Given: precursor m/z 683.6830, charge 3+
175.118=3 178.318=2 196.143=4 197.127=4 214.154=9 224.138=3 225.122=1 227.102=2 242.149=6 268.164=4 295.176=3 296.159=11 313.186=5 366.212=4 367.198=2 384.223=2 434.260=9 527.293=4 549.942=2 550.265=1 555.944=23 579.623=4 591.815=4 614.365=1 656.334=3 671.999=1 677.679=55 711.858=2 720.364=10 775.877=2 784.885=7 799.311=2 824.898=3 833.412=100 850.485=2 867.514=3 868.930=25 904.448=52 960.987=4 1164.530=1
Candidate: QLAAPEQEEGEPRPSLAAR (99%)
Calculated monoisotopic mass: 2048.0287 Da
Error: -0.7 ppm
Explained intensity: 88%
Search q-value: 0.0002
Protein match: BY PROTMAP: gi|472588206|gb|EMS25678.1| pentatricopeptide repeat protein [Rhodosporidium toruloides NP11] gi|647395992|emb|CDR37987.1| RHTO0S03e01618g1_1 [Rhodosporidium toruloides] (FGENESH: predicted gene_8.95, A0A0K3CF99)
Position in protein: 185-203
Observed mass: 2048.027 Da
Order not fixed by the main ion series: G10-E11, P12-R13, P14-A18
What each peak is:
m/z 175.118: y1
m/z 214.154: a2
m/z 224.138: b2-H2O
m/z 225.122: b2-NH3
m/z 227.102: int PE
m/z 242.149: b2
m/z 295.176: b3-H2O
m/z 296.159: b3-NH3
m/z 313.186: b3
m/z 366.212: b4-H2O
m/z 367.198: b4-NH3
m/z 384.223: b4
m/z 434.260: y8++
m/z 527.293: y10++
m/z 579.623: y16+++
m/z 591.815: y11++
m/z 614.365: y6
m/z 656.334: y12++
m/z 677.679: parent-H2O+++
m/z 711.858: y13-NH3++
m/z 720.364: y13++
m/z 775.877: y14-H2O++
m/z 784.885: y14++
m/z 824.898: y15-NH3++
m/z 833.412: y15++
m/z 850.485: y8-NH3
m/z 867.514: y8
m/z 868.930: y16++
m/z 904.448: y17++
m/z 960.987: y18++

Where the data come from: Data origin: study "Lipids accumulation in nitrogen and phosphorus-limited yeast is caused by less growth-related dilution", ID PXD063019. The study covers Yarrowia lipolytica and Rhodotorula toruloides. Sample details: strain: IFO0880; material: cells; method: label-free data-dependent acquisition, Orbitrap Fusion Lumos. The protease used was trypsin. Note that fragmentation was by HCD.